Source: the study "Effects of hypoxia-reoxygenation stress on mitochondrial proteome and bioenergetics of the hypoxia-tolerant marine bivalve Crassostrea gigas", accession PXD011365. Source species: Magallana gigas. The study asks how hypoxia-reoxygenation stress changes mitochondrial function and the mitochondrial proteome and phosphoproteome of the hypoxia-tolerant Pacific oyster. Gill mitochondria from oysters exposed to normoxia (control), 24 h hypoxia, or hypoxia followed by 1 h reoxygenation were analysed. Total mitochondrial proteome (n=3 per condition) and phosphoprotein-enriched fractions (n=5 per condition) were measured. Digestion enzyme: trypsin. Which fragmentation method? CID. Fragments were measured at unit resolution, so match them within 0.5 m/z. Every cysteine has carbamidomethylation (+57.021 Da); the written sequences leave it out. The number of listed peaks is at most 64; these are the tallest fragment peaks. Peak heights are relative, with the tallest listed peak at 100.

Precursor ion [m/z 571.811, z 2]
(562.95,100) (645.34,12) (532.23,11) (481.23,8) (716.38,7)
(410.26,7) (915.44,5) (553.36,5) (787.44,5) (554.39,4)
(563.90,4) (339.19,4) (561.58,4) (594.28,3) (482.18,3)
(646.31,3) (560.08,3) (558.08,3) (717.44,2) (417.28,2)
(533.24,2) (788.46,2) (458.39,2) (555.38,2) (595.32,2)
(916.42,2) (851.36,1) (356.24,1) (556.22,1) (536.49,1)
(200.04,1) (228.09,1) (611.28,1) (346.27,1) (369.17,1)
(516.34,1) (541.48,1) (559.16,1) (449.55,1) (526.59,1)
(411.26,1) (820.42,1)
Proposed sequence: QVQAALDAAQK (confidence 99%)
PTMs: none; Elemental formula: C48H83N15O17; Calculated monoisotopic mass: 1141.6091 Da; Bonds covered: 6 of 10; Measured neutral mass: 1141.607 Da; Order taken from the database: Q1-V2, A8-K11
Labelled peaks:
339.19  b3-NH3
410.26  b4-NH3
411.26  b4-NH3 isotope
417.28  y4
481.23  b5-NH3
482.18  b5-NH3 isotope
532.23  y5
533.24  y5 isotope
562.95  p-H2O++
594.28  b6-NH3
645.34  y6
646.31  y6 isotope
716.38  y7
717.44  y7 isotope
787.44  y8
788.46  y8 isotope
915.44  y9
916.42  y9 isotope